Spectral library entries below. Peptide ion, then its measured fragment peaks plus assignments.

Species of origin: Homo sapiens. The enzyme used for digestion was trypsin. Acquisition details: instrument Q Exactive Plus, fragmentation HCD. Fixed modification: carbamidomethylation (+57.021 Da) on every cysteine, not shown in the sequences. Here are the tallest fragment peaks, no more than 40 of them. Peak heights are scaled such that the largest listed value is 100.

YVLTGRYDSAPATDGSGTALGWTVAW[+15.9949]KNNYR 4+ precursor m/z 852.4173
235.144 : 100 a2
263.139 : 50 b2
270.145 : 12 internal PAT
376.223 : 6 b3
385.172 : 22 internal PATD
439.717 : 18
566.267 : 14 y4
694.362 : 8 y5
706.352 : 9
755.036 : 6
761.035 : 8 y21(3+)
793.384 : 6
846.406 : 6
854.415 : 6
864.421 : 18
878.426 : 63
896.437 : 16 y6
920.956 : 6
940.467 : 6
948.974 : 14 y17(2+)
949.469 : 19 y17(2+) isotope
963.472 : 15
967.473 : 24 y7
997.471 : 6 y18-18(2+)
1006.488 : 13 y18(2+)
1032.507 : 6
1055.512 : 18 b9
1057.509 : 15
1066.533 : 13 y8
1098.553 : 29 a10
1126.551 : 97 b10
1132.544 : 8 y21-17(2+)
1141.554 : 9
1148.545 : 8
1167.584 : 21 y9
1248.583 : 6
1294.641 : 12 b12
1353.669 : 9 y10
1410.689 : 21 y11
1523.774 : 11 y12
Confidence: 90%

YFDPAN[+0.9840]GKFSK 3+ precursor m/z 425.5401
91.054 : 5
101.071 : 2
110.072 : 6
119.050 : 4
120.081 : 30 imm F
129.102 : 15 y1-18
130.086 : 5 y1-17
136.076 : 100 imm Y
141.102 : 10 internal PA-28
147.044 : 4
147.113 : 7 y1
169.097 : 8 internal PA
173.128 : 8
175.119 : 7
185.092 : 9 internal DP-28
196.145 : 1
213.087 : 9 internal DP
217.097 : 4 internal FS-18
234.145 : 1 y2
235.107 : 6 internal FS
263.103 : 4 internal FD
266.114 : 2
283.144 : 24 a2
283.668 : 2 y5(2+)
284.121 : 5
288.202 : 3
311.138 : 3 b2
381.213 : 4 y3
416.222 : 3 y8-18(2+)
448.220 : 3 internal N[+0.9840]GKF
482.743 : 3 y9(2+)
526.280 : 3
526.779 : 3
529.344 : 3
535.282 : 1
535.787 : 1
566.327 : 4 y5
681.357 : 18 y6
752.394 : 12 y7
849.440 : 4 y8
Confidence: 99%

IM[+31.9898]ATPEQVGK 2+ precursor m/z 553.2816
84.044 : 2 imm E-18
84.081 : 5 imm K-17
86.097 : 100 imm L/I
97.730 : 1
129.102 : 13 y1-18
136.042 : 7
136.075 : 1
147.112 : 4 y1
152.057 : 3
169.133 : 7
173.091 : 1 internal AT
204.133 : 7 y2
227.103 : 3 internal PE
235.074 : 3 internal M[+31.9898]A
249.126 : 27 a2
277.121 : 53 b2
303.202 : 5 y3
329.182 : 2 y6(2+)
336.121 : 2 internal M[+31.9898]AT
348.157 : 11 b3
355.160 : 12 internal PEQ
370.700 : 1 y7-18(2+)
413.249 : 2 y4-18
431.259 : 4 y4
449.202 : 3 b4
454.229 : 6 internal PEQV
483.254 : 3
560.299 : 1 y5
608.302 : 1
639.340 : 2 y6-18
645.830 : 1
657.247 : 1
657.355 : 38 y6
732.036 : 3
758.402 : 9 y7
759.393 : 4
789.336 : 2
811.422 : 3 y8-18
829.439 : 31 y8
992.466 : 21 y9
Confidence: 90%